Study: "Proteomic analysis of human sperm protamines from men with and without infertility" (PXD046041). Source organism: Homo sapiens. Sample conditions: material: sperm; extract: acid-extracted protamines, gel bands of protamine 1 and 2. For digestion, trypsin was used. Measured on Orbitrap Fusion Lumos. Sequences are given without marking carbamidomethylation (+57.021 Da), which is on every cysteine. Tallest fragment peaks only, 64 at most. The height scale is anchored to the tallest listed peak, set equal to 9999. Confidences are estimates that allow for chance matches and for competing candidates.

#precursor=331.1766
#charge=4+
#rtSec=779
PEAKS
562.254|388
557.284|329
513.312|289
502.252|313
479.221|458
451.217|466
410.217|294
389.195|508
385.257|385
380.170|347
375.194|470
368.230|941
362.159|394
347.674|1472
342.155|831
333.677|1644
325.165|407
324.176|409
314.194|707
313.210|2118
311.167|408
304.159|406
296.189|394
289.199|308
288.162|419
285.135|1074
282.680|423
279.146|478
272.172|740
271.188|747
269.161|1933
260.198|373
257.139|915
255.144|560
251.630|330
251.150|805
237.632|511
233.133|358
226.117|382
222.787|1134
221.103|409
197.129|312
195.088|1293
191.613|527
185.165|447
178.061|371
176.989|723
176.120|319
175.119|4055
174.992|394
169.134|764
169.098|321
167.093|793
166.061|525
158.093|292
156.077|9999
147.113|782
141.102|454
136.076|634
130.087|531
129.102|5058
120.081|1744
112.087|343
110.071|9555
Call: SKGHFHM[Oxidation]IVIH (prob. 98%)
PTMs: oxidation on M7
Chemical formula: C60H92N18O14S
Precursor mass error: +0.9 ppm
Protein match: Semenogelin-2 (SEMG2, Q02383)
Precursor neutral mass: 1320.677 Da
Cleavage: one end was not made by the enzyme
Stretches of unproven order: S1-H4, M7-I8
Peak assignments: 110.071 = Imm-H, 120.081 = Imm-F, 156.077 = y1, 167.093 = internal GH-CO, 195.088 = internal GH, 251.150 = y2-H2O, 255.144 = b3-H2O, 257.139 = internal HF-CO, 269.161 = y2, 279.146 = b5 2+, 285.135 = internal HF, 342.155 = internal GHF, 347.674 = b6 2+, 368.230 = y3, 410.217 = b4, 557.284 = b5